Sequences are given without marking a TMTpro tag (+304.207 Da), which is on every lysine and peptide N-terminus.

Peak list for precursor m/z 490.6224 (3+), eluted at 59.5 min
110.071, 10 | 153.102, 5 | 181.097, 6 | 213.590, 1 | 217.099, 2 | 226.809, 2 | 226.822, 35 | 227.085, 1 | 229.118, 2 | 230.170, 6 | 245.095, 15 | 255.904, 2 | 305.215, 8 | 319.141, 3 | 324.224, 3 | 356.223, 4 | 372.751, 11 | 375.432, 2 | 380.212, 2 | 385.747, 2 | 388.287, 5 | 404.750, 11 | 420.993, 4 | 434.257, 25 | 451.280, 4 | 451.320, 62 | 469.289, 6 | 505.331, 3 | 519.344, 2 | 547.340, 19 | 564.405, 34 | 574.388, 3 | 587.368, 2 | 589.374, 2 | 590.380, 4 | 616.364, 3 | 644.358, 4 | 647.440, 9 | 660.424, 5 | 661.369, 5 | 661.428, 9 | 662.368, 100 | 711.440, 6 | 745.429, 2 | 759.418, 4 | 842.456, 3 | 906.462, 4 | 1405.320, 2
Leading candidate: ELDPM(+15.99)IK [50%]; ELDPM(+15.99)LK [50%]
Matched peaks (best match): 451.320 -> y1; 564.405 -> y2; 711.440 -> y3; 356.223 -> y3^2+; 404.750 -> y4^2+; 434.257 -> b1; 547.340 -> b2; 662.368 -> b3; 759.418 -> b4; 906.462 -> b5; 647.440 -> y3-CH4SO; 324.224 -> y3-CH4SO^2+; 372.751 -> y4-CH4SO^2+; 644.358 -> b3-H2O; 842.456 -> b5-CH4SO; 519.344 -> a2; 469.289 -> precursor-CH4SO^3+; 217.099 -> int. PM(+15.99)-CO; 229.118 -> int. LD; 245.095 -> int. PM(+15.99); 305.215 -> intact tag

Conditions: Proteins were proteolysed with trypsin. Measurements were performed with Orbitrap Fusion Lumos as the instrument.